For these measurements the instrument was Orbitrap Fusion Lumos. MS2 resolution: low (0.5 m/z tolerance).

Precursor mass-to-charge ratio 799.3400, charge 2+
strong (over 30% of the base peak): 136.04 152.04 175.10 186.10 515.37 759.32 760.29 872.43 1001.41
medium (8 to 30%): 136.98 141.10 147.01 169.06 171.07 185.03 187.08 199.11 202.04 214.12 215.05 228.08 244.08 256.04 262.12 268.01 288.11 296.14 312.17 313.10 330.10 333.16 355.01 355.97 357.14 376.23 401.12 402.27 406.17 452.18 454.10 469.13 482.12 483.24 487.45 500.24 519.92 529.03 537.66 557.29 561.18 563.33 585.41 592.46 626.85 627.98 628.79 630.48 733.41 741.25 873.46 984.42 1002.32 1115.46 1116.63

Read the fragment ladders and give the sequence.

At charge 2+, a precursor m/z of 799.3400 gives a neutral mass of 1596.665 Da.

y series, read from the C-terminus, beginning at water plus a proton (19.018):
y1 175.10: +156.08 = R
y2 288.11: +113.01 = L/I
y3 401.12: +113.01 = L/I
y4 515.37: +114.25 = N
y5 630.48: +115.11 = D
y6 759.32: +128.84 = E
y7 872.43: +113.11 = L/I
y8 1001.41: +128.98 = E
y9 1115.46: +114.05 = N
From the last y ion to the whole peptide (MH+): 482.21 = an unread stretch

Putting the steps together: [gap 482.21]NELEDNLLR. This is not a full sequence. Read L as L or I.

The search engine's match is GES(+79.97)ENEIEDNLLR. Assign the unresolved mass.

Gap 482.21 -> GES(+79.97)E (482.105)
Total: 1596.667 Da calculated, 1596.665 Da from the precursor.

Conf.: 0.99
Interpreted peaks:
175.10  y1
288.11  y2
401.12  y3
515.37  y4
630.48  y5
759.32  y6
872.43  y7
1001.41  y8
1115.46  y9
483.24  b4
984.42  y8-NH3
169.06  b2-H2O
256.04  b3-H3PO4
741.25  b7-H3PO4
760.29  y6 M+1
873.46  y7 M+1
1002.32  y8 M+1
1116.63  y9 M+1